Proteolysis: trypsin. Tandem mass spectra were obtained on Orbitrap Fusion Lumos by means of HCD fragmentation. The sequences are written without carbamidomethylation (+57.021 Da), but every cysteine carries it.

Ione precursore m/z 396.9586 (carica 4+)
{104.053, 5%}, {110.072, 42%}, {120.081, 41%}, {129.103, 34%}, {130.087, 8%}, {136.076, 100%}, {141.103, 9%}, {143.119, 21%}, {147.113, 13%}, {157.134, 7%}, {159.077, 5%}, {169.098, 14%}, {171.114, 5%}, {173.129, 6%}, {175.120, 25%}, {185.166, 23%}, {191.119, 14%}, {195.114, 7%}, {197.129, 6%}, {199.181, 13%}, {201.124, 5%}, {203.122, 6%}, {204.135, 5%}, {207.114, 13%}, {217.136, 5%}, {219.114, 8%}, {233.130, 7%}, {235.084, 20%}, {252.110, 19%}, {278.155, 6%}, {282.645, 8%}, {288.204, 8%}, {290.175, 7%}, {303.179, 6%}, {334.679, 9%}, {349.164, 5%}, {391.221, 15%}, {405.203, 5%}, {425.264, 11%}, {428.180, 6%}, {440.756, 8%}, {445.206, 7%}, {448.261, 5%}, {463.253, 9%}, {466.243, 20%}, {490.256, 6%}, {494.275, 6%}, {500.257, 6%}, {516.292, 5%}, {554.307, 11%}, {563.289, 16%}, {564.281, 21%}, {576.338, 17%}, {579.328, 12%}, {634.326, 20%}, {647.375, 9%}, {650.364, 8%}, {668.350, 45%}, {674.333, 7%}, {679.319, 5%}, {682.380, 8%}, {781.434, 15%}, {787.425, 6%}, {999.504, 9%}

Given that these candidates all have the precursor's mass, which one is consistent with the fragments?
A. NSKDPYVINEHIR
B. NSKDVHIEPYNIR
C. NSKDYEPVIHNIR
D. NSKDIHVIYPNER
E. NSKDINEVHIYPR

Which one? A, NSKDPYVINEHIR.

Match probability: 99%
Labelled peaks: 136.076 -> Y immonium, 668.350 -> y5, 110.072 -> H immonium, 175.120 -> y1, 391.221 -> y6^2, 781.434 -> y6, 425.264 -> y3, 554.307 -> y4, 334.679 -> y5^2, 440.756 -> y7^2, 288.204 -> y2, 445.206 -> b4, 428.180 -> b4-17